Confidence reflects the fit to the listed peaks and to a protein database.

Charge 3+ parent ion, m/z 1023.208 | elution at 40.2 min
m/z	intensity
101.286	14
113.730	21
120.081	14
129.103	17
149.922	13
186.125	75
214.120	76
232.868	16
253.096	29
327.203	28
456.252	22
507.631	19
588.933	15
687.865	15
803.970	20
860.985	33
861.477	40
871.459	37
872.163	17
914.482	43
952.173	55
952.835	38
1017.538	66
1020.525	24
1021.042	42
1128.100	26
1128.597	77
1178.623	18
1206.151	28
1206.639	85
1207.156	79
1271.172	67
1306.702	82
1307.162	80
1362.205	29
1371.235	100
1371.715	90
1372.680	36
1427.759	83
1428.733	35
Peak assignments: y3++ +VPR = 186.125, y13++ = 803.970, y14++ +D = 861.477, y17++ +GFD = 1021.042, y19++ +SK = 1128.597, y21++ +GV = 1206.639, y22++ +E = 1271.172, y23++ +A = 1306.702, y24++ +E = 1371.235, y25++ +I = 1427.759, y25+++ = 952.173, b2 +NV = 214.120, b3 +I = 327.203, b4 +E = 456.252, y24-H2O++ = 1362.205, p-NH3+++ = 1017.538, Imm-F = 120.081
Ranking:
1) NVIEAEGVSKGFDDRLLFEN[Deamidated]LTFTVPR, probability 75%
Measured neutral mass: 3066.602 Da

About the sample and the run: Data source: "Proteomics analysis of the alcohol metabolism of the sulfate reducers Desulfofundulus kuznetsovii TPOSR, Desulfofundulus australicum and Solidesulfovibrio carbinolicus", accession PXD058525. The peptides result from digestion with trypsin. Instrument and fragmentation method: Orbitrap Exploris 480, HCD.